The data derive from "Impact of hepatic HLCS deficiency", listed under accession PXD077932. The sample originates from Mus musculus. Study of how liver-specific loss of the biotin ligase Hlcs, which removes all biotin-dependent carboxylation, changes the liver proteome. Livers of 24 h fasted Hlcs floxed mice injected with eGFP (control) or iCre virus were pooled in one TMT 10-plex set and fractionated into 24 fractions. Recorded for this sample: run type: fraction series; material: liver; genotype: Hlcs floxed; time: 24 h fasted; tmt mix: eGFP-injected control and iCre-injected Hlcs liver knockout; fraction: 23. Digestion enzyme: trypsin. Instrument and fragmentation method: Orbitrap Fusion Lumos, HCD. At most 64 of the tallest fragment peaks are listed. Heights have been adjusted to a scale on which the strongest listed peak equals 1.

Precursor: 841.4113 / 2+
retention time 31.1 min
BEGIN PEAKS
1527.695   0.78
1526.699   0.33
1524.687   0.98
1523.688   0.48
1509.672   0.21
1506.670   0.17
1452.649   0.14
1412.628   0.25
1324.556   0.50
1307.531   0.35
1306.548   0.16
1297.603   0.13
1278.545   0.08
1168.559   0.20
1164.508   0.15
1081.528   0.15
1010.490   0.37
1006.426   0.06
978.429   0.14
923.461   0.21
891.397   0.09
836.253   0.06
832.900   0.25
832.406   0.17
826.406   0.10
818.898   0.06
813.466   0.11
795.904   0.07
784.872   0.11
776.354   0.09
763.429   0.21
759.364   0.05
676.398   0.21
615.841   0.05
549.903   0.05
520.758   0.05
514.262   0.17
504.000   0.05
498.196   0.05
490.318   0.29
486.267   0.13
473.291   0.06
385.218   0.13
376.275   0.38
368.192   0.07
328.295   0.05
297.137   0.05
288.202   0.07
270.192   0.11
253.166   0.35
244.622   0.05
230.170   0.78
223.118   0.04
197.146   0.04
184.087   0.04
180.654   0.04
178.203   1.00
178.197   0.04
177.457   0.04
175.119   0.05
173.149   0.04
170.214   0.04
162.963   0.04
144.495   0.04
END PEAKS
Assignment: IRDESASC(+57.02)SWNK(+229.16) (0.99)
Elemental formula: C67[13C]4H113N20[15N]O24S
Mass error: -0.7 ppm
Matched intensity: 45%
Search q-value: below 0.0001
Neutral mass: 1680.808 Da
Order not shown by the fragments: none
Peak assignments: 230.170 cleaved tag; 253.166 b2-17; 270.192 b2; 368.192 b3-17; 376.275 y1; 385.218 b3; 473.291 y2-17; 486.267 a4; 490.318 y2; 514.262 b4; 676.398 y3; 759.364 b7; 763.429 y4; 776.354 y11-17^2; 784.872 y11^2; 832.406 p-18^2; 832.900 p-17^2; 923.461 y5; 978.429 a9; 1006.426 b9; 1010.490 y6; 1081.528 y7; 1168.559 y8; 1278.545 a11; 1297.603 y9; 1306.548 b11; 1412.628 y10